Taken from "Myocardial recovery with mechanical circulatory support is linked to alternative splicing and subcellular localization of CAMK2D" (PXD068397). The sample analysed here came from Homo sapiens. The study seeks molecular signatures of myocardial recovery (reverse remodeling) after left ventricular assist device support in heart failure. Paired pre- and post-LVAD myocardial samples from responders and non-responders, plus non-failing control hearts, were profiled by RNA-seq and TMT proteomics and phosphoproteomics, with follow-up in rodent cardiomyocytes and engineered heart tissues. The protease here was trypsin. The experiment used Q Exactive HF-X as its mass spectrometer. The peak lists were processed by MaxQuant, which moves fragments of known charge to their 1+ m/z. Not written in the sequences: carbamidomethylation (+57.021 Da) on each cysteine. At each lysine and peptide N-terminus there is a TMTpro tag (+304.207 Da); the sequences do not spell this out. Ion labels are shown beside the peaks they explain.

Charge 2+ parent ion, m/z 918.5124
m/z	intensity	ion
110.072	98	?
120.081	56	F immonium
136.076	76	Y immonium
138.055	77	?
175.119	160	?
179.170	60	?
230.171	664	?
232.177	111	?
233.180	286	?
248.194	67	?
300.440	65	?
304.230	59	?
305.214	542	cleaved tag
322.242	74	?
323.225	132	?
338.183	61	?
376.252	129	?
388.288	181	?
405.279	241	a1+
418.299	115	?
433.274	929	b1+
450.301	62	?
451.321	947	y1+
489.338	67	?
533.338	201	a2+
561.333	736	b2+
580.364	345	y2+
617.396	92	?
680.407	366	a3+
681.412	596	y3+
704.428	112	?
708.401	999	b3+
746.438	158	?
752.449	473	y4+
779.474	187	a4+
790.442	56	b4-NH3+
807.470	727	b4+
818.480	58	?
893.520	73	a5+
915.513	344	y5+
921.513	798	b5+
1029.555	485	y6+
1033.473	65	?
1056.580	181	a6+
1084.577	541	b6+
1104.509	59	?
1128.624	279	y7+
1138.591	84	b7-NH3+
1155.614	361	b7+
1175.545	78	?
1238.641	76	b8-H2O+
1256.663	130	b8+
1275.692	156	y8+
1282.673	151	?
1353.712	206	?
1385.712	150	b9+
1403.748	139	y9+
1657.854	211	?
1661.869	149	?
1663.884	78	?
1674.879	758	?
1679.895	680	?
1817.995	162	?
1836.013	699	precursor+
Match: QQFVNYATEK
Match probability: 99%
Modifications: only the fixed ones | Formula: C71[13C]14H132N16[15N]4O24 | Monoisotopic mass: 1835.0074 Da | Mass error: +1.5 ppm | Explained intensity: 69% | Source protein: Mitofusin-1 (MFN1, Q8IWA4) | Organism: Homo sapiens | Precursor neutral mass: 1835.010 Da | Residues the ladder does not order: none